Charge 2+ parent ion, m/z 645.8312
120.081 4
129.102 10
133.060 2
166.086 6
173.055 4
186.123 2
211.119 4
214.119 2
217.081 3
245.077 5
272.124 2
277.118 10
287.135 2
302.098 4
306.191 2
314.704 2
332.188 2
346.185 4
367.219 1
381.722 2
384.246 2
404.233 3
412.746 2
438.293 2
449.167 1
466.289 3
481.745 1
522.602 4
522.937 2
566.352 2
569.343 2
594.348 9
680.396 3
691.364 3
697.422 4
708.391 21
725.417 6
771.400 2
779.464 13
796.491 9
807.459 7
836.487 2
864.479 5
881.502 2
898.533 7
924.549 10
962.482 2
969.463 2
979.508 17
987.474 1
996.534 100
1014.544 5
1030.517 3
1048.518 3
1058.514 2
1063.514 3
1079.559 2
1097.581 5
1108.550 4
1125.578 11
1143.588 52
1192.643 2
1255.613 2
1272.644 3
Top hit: ARRVQNVGDEF
Confidence: confident, 99%
Other candidates: none
Molecular formula: C54H87N19O18
Monoisotopic mass: 1289.6476 Da
Explained intensity: 61%
From protein: Putative aminopeptidase W07G4.4 (lap-2, Q27245)
Location: 412-422
Taxon: Caenorhabditis elegans
Residues the ladder does not order: A1-R2, V4-Q5
Fragment ions: 120.08 immonium F | 166.09 y1 | 173.06 int(GD) | 186.12 int(NV-CO) | 211.12 b2-NH3 | 214.12 int(NV) | 217.08 int(DE-CO) | 245.08 int(DE) | 272.12 int(VGD) | 277.12 y2-H2O | 302.10 int(GDE) | 306.19 b5 2+ | 367.22 b3-NH3 | 384.25 b3 | 404.23 b7-NH3 2+ | 412.75 b7 2+ | 449.17 y4-H2O | 466.29 b4-NH3 | 594.35 b5-NH3 | 697.42 a6 | 708.39 b6-NH3 | 725.42 b6 | 807.46 b7-NH3 | 864.48 b8-NH3 | 881.50 b8 | 979.51 b9-NH3 | 996.53 b9 | 1063.51 y9 | 1097.58 a10 | 1108.55 b10-NH3 | 1125.58 b10

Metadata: Species: Caenorhabditis elegans. The protease used was chymotrypsin.